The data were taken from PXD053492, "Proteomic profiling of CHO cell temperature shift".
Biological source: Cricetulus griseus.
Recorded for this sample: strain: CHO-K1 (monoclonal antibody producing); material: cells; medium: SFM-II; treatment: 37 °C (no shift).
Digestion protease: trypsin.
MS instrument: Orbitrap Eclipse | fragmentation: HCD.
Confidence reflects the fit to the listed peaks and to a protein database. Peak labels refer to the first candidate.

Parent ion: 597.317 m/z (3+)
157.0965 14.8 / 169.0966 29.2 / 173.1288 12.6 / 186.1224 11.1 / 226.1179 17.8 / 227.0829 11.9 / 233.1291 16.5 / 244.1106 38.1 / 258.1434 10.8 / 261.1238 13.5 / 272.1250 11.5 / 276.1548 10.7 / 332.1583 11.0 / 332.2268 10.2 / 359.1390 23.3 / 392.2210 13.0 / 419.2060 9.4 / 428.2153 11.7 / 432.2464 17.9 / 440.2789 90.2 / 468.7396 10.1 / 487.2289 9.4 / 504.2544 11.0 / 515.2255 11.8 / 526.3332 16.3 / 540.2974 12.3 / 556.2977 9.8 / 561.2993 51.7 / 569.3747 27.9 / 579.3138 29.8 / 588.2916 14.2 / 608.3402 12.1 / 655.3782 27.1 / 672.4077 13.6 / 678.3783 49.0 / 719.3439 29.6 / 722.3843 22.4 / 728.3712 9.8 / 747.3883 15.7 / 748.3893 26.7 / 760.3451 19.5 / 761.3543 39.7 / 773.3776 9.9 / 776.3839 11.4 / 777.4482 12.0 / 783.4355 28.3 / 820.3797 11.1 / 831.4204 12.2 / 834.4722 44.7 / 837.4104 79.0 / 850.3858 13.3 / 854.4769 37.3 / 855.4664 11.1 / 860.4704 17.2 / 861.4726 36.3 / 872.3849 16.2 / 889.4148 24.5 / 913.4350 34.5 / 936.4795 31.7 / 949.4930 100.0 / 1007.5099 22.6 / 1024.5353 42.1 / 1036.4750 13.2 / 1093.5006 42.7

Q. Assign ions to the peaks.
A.
332.2268 y3
392.2210 b7²⁺
419.2060 y7²⁺
428.2153 int QGLE
468.7396 y8²⁺
504.2544 y9²⁺
526.3332 b5
608.3402 y5
655.3782 b6
722.3843 y6
773.3776 y14-NH3²⁺
783.4355 b7
820.3797 y7-NH3
831.4204 y15²⁺
837.4104 y7
854.4769 b8
936.4795 y8
1007.5099 y9

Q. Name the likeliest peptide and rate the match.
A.
- KVQGLEQAVDNFEGKK (prob. 99%)

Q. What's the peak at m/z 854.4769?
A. The peak at m/z 854.4769 comes from b8, that is, the first 8 residues (KVQGLEQA), charge 1+.